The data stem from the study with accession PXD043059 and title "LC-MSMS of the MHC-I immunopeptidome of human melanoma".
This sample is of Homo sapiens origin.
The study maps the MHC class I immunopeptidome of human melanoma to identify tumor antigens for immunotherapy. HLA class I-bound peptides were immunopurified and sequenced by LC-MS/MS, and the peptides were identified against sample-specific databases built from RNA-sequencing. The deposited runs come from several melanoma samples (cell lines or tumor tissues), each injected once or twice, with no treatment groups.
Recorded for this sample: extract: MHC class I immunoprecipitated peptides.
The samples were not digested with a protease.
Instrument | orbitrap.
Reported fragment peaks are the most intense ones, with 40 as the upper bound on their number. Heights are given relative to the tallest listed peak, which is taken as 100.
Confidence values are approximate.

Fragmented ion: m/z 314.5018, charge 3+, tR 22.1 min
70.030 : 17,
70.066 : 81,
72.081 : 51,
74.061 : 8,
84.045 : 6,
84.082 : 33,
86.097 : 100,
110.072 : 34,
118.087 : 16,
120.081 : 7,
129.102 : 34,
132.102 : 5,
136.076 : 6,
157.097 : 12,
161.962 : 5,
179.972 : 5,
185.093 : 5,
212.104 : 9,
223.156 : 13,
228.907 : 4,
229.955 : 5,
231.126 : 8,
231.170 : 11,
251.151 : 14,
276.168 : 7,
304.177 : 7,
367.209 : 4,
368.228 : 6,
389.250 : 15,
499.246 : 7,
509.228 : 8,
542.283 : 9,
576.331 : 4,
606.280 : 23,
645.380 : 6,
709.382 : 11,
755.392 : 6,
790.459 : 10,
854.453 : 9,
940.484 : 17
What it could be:
1. SPNM(+15.99)KHIV: 99%
Modifications: oxidation on M4
Elemental formula: C40H68N12O12S
Monoisotopic mass: 940.4800 Da
Precursor error: +3.7 ppm
Intensity explained: 63%
Cleavages seen: 5 of 7
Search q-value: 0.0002
Protein: WD repeat-containing protein 62 (WDR62, O43379)
Protein positions: 164-171
Organism: Homo sapiens
Neutral mass: 940.484 Da
Residues whose order the peaks leave open: N3-K5
Annotation: {"imm. P": 70.066, "imm. V": 72.081, "imm. K-NH3": 84.082, "imm. L/I": 86.097, "imm. H": 110.072, "y1": 118.087, "a2": 157.097, "b2": 185.093, "int PN": 212.104, "int HI-CO": 223.156, "y2": 231.170, "int HI": 251.151, "y3": 368.228, "y7-CH4SO": 790.459, "y7": 854.453}